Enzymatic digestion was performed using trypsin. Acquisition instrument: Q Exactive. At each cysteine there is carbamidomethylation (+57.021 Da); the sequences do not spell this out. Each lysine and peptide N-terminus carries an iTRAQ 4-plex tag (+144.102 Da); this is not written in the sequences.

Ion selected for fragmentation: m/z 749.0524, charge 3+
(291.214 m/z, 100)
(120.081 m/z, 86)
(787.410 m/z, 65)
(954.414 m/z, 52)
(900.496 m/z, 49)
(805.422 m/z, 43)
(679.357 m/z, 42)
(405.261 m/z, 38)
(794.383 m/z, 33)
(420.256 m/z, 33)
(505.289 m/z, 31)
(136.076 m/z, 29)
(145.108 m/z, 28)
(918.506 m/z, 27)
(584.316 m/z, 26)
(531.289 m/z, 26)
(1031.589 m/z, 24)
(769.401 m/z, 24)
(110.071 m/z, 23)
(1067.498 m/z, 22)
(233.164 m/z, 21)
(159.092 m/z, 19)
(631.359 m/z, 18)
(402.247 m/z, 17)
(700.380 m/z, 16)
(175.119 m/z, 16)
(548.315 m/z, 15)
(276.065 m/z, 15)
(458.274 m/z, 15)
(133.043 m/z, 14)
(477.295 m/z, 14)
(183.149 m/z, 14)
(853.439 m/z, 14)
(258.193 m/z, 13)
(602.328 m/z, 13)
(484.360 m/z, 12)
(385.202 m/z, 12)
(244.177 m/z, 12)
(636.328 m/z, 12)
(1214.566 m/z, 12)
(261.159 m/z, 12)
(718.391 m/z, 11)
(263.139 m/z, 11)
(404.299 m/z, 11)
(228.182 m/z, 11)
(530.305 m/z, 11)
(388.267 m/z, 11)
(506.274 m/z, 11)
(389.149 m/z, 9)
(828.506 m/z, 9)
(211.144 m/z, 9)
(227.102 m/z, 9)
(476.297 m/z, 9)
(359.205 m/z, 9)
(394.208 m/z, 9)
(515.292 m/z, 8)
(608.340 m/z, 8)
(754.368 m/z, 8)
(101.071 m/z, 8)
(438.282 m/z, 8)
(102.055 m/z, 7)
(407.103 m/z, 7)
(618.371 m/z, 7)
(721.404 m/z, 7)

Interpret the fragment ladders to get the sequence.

The precursor ion (m/z 749.0524, charge 3+) has a neutral mass of 2244.135 Da.

Take water plus a proton (19.018) as the start and read the y series from the C-terminus:
y1 291.214: +272.196 = K(+144.10)
y2 420.256: +129.042 = E
y3 548.315: +128.059 = Q
y4 679.357: +131.042 = M
y5 794.383: +115.026 = D
y6 954.414: +160.031 = C(+57.02)
y7 1067.498: +113.084 = L/I
y8 1214.566: +147.068 = F
Gap from the last y ion to MH+: 1030.58 = a gap that this step does not resolve

Here is the b series, read from the N-terminus and starting from a proton (1.007):
b1 258.193: +257.186 = L/I with the terminal +144.10
b2 405.261: +147.068 = F
b4 631.359: +226.098 = a gap, perhaps E + P
b5 718.391: +87.032 = S
b6 805.422: +87.031 = S
b7 918.506: +113.084 = L/I
b8 1031.589: +113.083 = L/I

Sequence with mass gaps: LF[gap 226.098]SSLLFLCDMQEK. Any L could be I.

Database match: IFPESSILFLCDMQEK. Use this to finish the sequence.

The gap of 226.098 is PE, calculated 226.095.
Total: 2244.141 Da calculated, 2244.135 Da from the precursor.

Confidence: 99%
Peak identities: 291.214 [y1], 120.081 [imm(F)], 787.410 [b6-H2O], 954.414 [y6], 900.496 [b7-H2O], 805.422 [b6], 679.357 [y4], 405.261 [b2], 794.383 [y5], 420.256 [y2], 145.108 [tag ion], 918.506 [b7], 531.289 [y3-NH3], 1031.589 [b8], 1067.498 [y7], 233.164 [int LF-CO], 631.359 [b4], 402.247 [y2-H2O], 700.380 [b5-H2O], 548.315 [y3], 276.065 [int CD], 133.043 [imm(C(cam))], 258.193 [b1], 1214.566 [y8], 261.159 [int LF], 718.391 [b5], 530.305 [y3-H2O], 389.149 [int LCD], 227.102 [int PE], 101.071 [imm(Q)], 102.055 [imm(E)], 407.103 [int CDM]